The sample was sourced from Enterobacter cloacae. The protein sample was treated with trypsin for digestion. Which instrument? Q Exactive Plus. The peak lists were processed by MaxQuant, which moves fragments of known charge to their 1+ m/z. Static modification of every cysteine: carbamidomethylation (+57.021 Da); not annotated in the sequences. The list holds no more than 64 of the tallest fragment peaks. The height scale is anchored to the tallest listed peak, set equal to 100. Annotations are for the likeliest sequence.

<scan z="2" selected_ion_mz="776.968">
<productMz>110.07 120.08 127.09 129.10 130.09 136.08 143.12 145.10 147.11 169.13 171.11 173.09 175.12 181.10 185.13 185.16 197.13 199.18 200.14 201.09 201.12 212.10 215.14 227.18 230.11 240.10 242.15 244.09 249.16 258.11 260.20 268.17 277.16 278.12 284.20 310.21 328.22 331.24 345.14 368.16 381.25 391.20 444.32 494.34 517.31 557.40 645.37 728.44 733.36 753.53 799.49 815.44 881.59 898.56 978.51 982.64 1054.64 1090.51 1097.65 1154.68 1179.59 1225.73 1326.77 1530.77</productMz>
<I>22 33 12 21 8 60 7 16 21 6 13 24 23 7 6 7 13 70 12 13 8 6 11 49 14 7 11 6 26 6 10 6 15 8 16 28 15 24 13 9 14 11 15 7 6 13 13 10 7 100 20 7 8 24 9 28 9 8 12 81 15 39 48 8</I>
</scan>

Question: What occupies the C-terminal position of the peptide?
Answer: Lysine, symbol K.

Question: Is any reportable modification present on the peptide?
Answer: No reportable modification.

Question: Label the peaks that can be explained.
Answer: 147.11 = y1 +K; 260.20 = y2 +L; 331.24 = y3 +A; 444.32 = y4 +L; 557.40 = y5 +L; 753.53 = y7 +PV; 881.59 = y8 +Q; 982.64 = y9 +T; 1097.65 = y10 +D; 1154.68 = y11 +G; 1225.73 = y12 +A; 1326.77 = y13 +T; 227.18 = b2 +LL; 328.22 = b3 +T; 129.10 = y1-H2O; 130.09 = y1-NH3; 310.21 = b3-H2O; 381.25 = b4-H2O; 199.18 = a2; 145.10 = int TA-CO; 169.13 = int PV-CO; 173.09 = int TA; 185.13 = int LA; 197.13 = int PV; 212.10 = int TQ-H2O; 215.14 = int LT; 230.11 = int TQ; 244.09 = int AGD; 345.14 = int DTQ; 494.34 = int PVLLA

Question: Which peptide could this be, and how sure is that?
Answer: LLTAGDTQPVLLALK 99%

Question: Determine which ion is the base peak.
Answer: The peak at m/z 753.53 is assigned to y7, which represents the last 7 residues (PVLLALK), charge 1+.

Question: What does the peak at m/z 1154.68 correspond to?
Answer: m/z: 1154.68 | Ion: y11 | Description: the last 11 residues (GDTQPVLLALK), charge 1+

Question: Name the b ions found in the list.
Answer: b2 and b3.

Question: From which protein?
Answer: Respiratory nitrate reductase beta C-terminal domain-containing protein (TUM16652_49090, A0ABD0C144), residues 61 to 75; it is shared, with other genes numbering 1.